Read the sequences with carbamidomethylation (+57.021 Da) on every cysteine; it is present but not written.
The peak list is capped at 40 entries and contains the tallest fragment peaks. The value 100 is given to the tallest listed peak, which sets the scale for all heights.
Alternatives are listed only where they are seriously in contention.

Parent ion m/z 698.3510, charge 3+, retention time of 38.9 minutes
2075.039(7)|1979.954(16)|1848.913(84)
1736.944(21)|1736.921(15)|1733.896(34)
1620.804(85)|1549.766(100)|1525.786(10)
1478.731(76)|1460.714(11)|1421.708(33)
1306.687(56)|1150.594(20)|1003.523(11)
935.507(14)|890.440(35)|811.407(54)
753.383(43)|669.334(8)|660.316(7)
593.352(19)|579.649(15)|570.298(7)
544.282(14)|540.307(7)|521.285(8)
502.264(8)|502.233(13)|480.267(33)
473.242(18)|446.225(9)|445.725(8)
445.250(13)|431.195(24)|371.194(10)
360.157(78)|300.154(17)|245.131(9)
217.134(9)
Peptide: LMDLAAGN(deam)GVFLHCLPAHR
Chance of being right: 98%
Runners-up: none found
PTMs: deamidation on N8
Precursor error: -1.7 ppm
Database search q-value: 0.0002
Protein's organism: Caulobacter vibrioides
Measured neutral mass: 2092.031 Da
Stretches of unproven order: G9-V10, P16-R19
Fragment ions:
2075.039(7) none|1979.954(16) y_18|1848.913(84) y_17
1736.944(21) none|1736.921(15) none|1733.896(34) y_16
1620.804(85) y_15|1549.766(100) y_14|1525.786(10) none
1478.731(76) y_13|1460.714(11) none|1421.708(33) y_12
1306.687(56) y_11|1150.594(20) y_9|1003.523(11) y_8
935.507(14) none|890.440(35) y_7|811.407(54) none
753.383(43) y_6|669.334(8) none|660.316(7) none
593.352(19) y_5|579.649(15) none|570.298(7) none
544.282(14) b_5|540.307(7) none|521.285(8) none
502.264(8) y_8(2+)|502.233(13) none|480.267(33) y_4
473.242(18) b_4|446.225(9) y_7(2+) iso1|445.725(8) y_7(2+)
445.250(13) a_4|431.195(24) internal-MDLA|371.194(10) internal-DLAA
360.157(78) b_3|300.154(17) internal-DLA|245.131(9) b_2
217.134(9) a_2

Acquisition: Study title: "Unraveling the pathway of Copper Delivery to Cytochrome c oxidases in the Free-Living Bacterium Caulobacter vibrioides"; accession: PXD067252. The biological material was derived from Caulobacter vibrioides NA1000. Experimental condition: strain: NA1000; material: whole cells. The proteins were cleaved with trypsin. For these measurements the instrument was timsTOF Pro.